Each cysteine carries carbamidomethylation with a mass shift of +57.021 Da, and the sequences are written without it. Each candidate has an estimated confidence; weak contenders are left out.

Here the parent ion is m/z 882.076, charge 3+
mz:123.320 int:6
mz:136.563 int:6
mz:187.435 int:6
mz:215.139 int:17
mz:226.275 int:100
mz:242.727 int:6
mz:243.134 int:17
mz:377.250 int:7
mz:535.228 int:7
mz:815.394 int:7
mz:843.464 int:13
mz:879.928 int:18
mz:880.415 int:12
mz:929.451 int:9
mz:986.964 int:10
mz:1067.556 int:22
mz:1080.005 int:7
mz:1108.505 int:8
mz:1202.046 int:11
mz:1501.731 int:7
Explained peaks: 1067.556 y10; 879.928 y16++; 215.139 a2; 243.134 b2; 843.464 y8; 986.964 y18++; 929.451 y17++; 1108.505 y21++; 1080.005 y20++; 815.394 y15++
Interpretation: LEGEGGEDVEESGW[+3.9949]VSHLDGVQGVR
Conf.: long shot
Precursor neutral mass: 2643.206 Da

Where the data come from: The study covers Synechocystis sp. PCC 6803 and Chlamydomonas reinhardtii. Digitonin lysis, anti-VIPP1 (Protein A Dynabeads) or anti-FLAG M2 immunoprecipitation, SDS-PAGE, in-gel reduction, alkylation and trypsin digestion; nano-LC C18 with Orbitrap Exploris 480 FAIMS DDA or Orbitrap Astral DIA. Sample conditions: extract: co-immunoprecipitation eluate, in-gel trypsin digest. Digestion enzyme: trypsin. Fragmentation technique: HCD.